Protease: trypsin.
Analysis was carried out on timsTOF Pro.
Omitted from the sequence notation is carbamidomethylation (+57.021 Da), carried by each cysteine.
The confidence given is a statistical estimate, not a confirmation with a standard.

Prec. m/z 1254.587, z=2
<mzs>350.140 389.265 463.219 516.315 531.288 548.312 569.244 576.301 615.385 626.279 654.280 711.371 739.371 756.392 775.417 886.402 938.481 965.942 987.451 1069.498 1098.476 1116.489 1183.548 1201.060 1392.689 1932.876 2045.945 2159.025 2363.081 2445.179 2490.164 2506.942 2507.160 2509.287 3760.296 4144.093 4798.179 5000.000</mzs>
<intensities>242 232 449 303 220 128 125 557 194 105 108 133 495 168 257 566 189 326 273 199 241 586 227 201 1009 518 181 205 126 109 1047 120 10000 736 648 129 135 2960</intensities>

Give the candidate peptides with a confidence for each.
1. GYEIIYM(ox)TEPIDEYCVQQLK: firm, 99%

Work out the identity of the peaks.
y11 1392.69, b9 1116.49, b7 886.40, b5 576.30, y15 1932.88, b6 739.37, b4 463.22, y4 516.32, b8 987.45, y6 775.42, b3 350.14, b9-H2O 1098.48, y17 2159.03, y5 615.39, y7 938.48, y16 2045.95, a6 711.37, a5 548.31

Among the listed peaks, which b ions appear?
b3, b4, b5, b6, b7, b8 and b9.

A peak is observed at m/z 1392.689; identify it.
The ion y11 accounts for m/z 1392.689: the last 11 residues (PIDEYCVQQLK), charge 1+.